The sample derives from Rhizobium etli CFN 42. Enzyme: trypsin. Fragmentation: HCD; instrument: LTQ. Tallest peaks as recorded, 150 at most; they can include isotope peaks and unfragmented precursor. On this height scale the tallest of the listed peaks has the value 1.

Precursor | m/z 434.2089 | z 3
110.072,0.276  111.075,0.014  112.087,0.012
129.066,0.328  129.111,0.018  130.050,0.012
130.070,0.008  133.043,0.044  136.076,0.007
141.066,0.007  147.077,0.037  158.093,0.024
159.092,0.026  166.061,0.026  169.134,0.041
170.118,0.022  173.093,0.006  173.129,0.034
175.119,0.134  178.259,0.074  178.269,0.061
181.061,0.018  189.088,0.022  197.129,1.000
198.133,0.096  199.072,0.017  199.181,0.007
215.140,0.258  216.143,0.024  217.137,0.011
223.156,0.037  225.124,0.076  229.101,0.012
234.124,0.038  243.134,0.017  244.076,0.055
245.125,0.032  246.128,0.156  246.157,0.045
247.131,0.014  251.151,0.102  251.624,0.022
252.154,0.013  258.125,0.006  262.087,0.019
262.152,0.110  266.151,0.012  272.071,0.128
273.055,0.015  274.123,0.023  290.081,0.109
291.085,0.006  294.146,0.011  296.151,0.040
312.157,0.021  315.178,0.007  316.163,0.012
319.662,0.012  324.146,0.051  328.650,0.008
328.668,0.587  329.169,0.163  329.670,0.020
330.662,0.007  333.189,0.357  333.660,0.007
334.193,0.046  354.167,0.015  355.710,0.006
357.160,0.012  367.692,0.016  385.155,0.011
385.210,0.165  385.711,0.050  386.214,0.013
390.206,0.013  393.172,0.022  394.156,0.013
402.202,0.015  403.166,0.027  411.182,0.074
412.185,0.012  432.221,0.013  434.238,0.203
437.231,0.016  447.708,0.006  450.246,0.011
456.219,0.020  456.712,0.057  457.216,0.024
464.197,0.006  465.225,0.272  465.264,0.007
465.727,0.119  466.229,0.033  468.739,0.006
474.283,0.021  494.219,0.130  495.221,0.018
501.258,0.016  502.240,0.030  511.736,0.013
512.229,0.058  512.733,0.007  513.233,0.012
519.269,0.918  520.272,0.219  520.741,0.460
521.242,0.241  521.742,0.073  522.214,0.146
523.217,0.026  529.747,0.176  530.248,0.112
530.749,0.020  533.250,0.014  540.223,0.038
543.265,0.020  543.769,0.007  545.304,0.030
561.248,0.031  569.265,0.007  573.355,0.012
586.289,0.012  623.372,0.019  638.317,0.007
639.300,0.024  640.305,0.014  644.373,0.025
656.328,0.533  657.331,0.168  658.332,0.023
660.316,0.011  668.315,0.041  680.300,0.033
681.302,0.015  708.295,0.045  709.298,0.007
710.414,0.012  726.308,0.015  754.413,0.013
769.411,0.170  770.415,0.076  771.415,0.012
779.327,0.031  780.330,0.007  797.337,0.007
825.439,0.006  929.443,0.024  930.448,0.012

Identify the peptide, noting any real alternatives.
- EIEC[+57.0215]LHWASR - 0.99

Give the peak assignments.
175.119 y1, 262.152 y2, 333.189 y3, 519.269 y4, 656.328 y5, 328.668 y5^2, 769.411 y6, 385.210 y6^2, 929.443 y7, 465.225 y7^2, 529.747 y8^2, 586.289 y9^2, 243.134 b2, 158.093 y1-17, 245.125 y2-17, 315.178 y3-18, 316.163 y3-17, 501.258 y4-18, 502.240 y4-17, 251.624 y4-17^2, 638.317 y5-18, 639.300 y5-17, 319.662 y5-18^2, 456.219 y7-18^2, 456.712 y7-17^2, 520.741 y8-18^2, 225.124 b2-18, 354.167 b3-18, 215.140 a2, 223.156 internal-LH-28, 246.128 internal-C[+57.0215]L-28, 251.151 internal-LH, 258.125 internal-WA, 262.087 internal-EC[+57.0215]-28, 272.071 internal-EC[+57.0215]-18, 274.123 internal-C[+57.0215]L, 290.081 internal-EC[+57.0215], 296.151 internal-HW-28, 324.146 internal-HW, 385.155 internal-IEC[+57.0215]-18, 403.166 internal-IEC[+57.0215], 411.182 internal-C[+57.0215]LH, 437.231 internal-LHW, 540.223 internal-EC[+57.0215]LH, 110.072 imm. H, 112.087 imm. R-17, 133.043 imm. C(cam), 159.092 imm. W, 111.075 imm. H+i, 216.143 a2+i, 247.131 internal-C[+57.0215]L-28+i, 252.154 internal-LH+i, 291.085 internal-EC[+57.0215]+i, 329.169 y5^2+i, 329.670 y5^2+2i, 334.193 y3+i, 385.711 y6^2+i, 386.214 y6^2+2i, 412.185 internal-C[+57.0215]LH+i, 457.216 y7-17^2+i, 465.727 y7^2+i, 466.229 y7^2+2i, 520.272 y4+i, 521.242 y8-18^2+i, 521.742 y8-18^2+2i, 530.248 y8^2+i, 530.749 y8^2+2i, 640.305 y5-17+i, 657.331 y5+i, 658.332 y5+2i, 770.415 y6+i, 771.415 y6+2i, 930.448 y7+i

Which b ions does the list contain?
b2.